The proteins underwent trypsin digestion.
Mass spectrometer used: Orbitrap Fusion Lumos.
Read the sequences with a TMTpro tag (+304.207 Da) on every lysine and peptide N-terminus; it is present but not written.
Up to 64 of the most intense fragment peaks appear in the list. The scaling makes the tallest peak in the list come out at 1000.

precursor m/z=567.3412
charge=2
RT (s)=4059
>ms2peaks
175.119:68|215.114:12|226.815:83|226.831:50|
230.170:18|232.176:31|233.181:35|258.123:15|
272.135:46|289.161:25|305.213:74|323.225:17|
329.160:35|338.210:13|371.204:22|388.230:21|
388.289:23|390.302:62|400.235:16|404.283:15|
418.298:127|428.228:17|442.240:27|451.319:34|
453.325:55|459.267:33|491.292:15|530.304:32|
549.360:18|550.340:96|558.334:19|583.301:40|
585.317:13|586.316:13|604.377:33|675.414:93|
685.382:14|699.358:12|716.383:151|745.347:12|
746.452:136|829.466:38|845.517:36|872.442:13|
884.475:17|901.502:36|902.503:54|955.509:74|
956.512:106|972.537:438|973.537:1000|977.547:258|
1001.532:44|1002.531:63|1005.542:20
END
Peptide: IWAAVGGR - 0.50; alternatively LWAAVGGR - 0.50
The sequence fits with Ile and with Leu.
Explained peaks for the leading candidate:
716.383 → y7+
746.452 → b4+
418.298 → b1+
675.414 → b3+
305.213 → whole tag
175.119 → y1+
390.302 → a1+
272.135 → y3-NH3+
845.517 → b5+
329.160 → WAA internal
604.377 → b2+
459.267 → y5+
530.304 → y6+
442.240 → y5-NH3+
289.161 → y3+
371.204 → y4-NH3+
388.230 → y4+
558.334 → prec-H2O++
428.228 → WAAV internal
215.114 → y2-NH3+
699.358 → y7-NH3+